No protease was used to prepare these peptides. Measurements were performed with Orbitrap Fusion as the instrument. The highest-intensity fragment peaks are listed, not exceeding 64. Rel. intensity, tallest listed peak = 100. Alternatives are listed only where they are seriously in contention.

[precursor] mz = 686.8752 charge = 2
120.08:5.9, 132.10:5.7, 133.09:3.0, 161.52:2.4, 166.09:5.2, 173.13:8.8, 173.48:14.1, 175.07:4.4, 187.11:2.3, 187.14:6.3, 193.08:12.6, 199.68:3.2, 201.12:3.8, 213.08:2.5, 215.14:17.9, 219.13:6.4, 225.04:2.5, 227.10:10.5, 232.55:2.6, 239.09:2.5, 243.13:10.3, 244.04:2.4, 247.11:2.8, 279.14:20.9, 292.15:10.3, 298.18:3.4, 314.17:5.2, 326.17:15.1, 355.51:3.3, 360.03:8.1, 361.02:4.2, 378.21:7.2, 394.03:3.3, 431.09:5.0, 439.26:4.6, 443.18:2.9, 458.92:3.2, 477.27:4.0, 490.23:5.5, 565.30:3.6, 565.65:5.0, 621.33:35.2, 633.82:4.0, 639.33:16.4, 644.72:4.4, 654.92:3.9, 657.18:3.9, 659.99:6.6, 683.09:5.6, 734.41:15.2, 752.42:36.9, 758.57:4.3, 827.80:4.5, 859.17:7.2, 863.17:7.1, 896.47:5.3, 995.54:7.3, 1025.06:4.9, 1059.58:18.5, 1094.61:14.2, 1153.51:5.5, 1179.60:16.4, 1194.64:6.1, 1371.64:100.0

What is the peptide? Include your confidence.
ELAPEVIGSVVM(+15.99)L
Estimated confidence: almost certain

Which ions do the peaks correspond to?
752.42 is b(7); 621.33 is y(6); 279.14 is y(2); 1059.58 is y(10); 215.14 is a(2); 639.33 is b(6); 734.41 is y(7); 326.17 is int(PEV); 1094.61 is b(11); 243.13 is b(2); 995.54 is b(10); 378.21 is y(3); 132.10 is y(1); 896.47 is b(9); 314.17 is b(3); 439.26 is int(PEVI); 477.27 is y(4)

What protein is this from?
Neurogenic locus notch homolog protein 3 (NOTCH3, Q9UM47), residues 1572 to 1584.

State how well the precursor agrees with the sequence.
The m/z should be 686.8733 in theory, so the error is +2.8 ppm.

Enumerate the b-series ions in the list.
b2, b3, b6, b7, b9, b10 and b11.

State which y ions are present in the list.
y1, y2, y3, y4, y6, y7 and y10.